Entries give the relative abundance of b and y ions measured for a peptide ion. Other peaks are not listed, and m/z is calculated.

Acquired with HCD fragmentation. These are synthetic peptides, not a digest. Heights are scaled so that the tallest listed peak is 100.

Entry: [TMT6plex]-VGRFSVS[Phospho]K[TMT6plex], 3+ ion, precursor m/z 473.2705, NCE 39
271.684;100.0 [b3++]
376.276;95.0 [y1+]
388.734;47.0 [b5++]
329.239;38.0 [b1+]
386.260;27.0 [b2+]
438.269;19.0 [b6++]
345.218;12.0 [b4++]

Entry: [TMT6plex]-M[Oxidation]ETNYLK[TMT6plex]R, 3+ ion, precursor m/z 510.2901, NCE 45
175.119;100.0 [y1+]
461.787;61.0 [y5++]
576.832;29.0 [y7++]
512.311;27.0 [y6++]
404.766;9.0 [y4++]
377.206;7.0 [b1+]
506.248;6.0 [b2+]
721.339;6.0 [b4+]
323.234;5.0 [y3++]
532.377;5.0 [y2+]
922.567;5.0 [y5+]
645.461;4.0 [y3+]
808.524;4.0 [y4+]
1023.615;4.0 [y6+]
266.692;3.0 [y2++]
607.296;3.0 [b3+]

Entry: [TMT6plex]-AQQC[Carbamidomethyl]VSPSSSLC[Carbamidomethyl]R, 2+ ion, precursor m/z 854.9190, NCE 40
301.207;100.0 [b1+]
717.355;80.0 [b4+]
429.266;76.0 [b2+]
175.119;72.0 [y1+]
903.456;59.0 [b6+]
557.324;57.0 [b3+]
816.424;46.0 [b5+]
806.383;42.0 [y7+]
893.415;38.0 [y8+]
1152.514;21.0 [y10+]
992.483;19.0 [y9+]
335.150;16.0 [y2+]
535.266;14.0 [y4+]
622.298;14.0 [y5+]
1280.572;11.0 [y11+]
448.234;10.0 [y3+]
1408.631;10.0 [y12+]
709.330;8.0 [y6+]
1087.540;6.0 [b8+]
1261.604;6.0 [b10+]
1174.572;5.0 [b9+]

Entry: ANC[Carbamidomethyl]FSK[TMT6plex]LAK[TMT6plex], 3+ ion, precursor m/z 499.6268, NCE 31
502.847;100.0 [y5++]
576.381;88.0 [y6++]
656.397;63.0 [y7++]
447.313;62.0 [y2+]
560.397;46.0 [y3+]
376.276;42.0 [y1+]
459.331;28.0 [y4++]
346.118;18.0 [b3+]
186.087;15.0 [b2+]
469.242;3.0 [b6++]
713.418;3.0 [y8++]
525.784;1.0 [b7++]

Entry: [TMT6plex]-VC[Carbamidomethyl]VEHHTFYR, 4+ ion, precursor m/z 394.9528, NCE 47
175.119;100.0 [y1+]
329.239;93.0 [b1+]
489.269;33.0 [b2+]
338.182;23.0 [y2+]
586.298;22.0 [y4+]
723.357;13.0 [y5+]
485.251;12.0 [y3+]
588.338;5.0 [b3+]
717.380;5.0 [b4+]
362.182;4.0 [y5++]

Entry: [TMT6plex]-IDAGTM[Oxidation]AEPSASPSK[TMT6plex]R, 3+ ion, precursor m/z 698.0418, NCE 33
529.811;100.0 [y8++]
1058.616;33.3 [y8+]
458.281;26.7 [b2+]
1034.503;20.0 [b8+]
175.119;13.3 [y1+]
687.387;13.3 [b5+]
817.922;13.3 [y14++]
343.254;6.7 [b1+]
529.318;6.7 [b3+]
716.462;6.7 [y4+]
875.436;6.7 [y15++]

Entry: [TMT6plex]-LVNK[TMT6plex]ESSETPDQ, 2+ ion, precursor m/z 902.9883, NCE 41
343.254;100.0 [b1+]
673.390;65.0 [b8++]
262.103;51.0 [y2+]
359.156;51.0 [y3+]
442.323;47.0 [b2+]
556.366;36.0 [b3+]
608.869;35.0 [b7++]
147.076;34.0 [y1+]
1042.666;30.0 [b5+]
565.353;25.0 [b6++]
723.914;21.0 [b9++]
1345.773;21.0 [b8+]
913.624;17.0 [b4+]
829.954;16.0 [b11++]
1129.698;14.0 [b6+]
1216.730;11.0 [b7+]
460.204;9.0 [y4+]
1446.820;5.0 [b9+]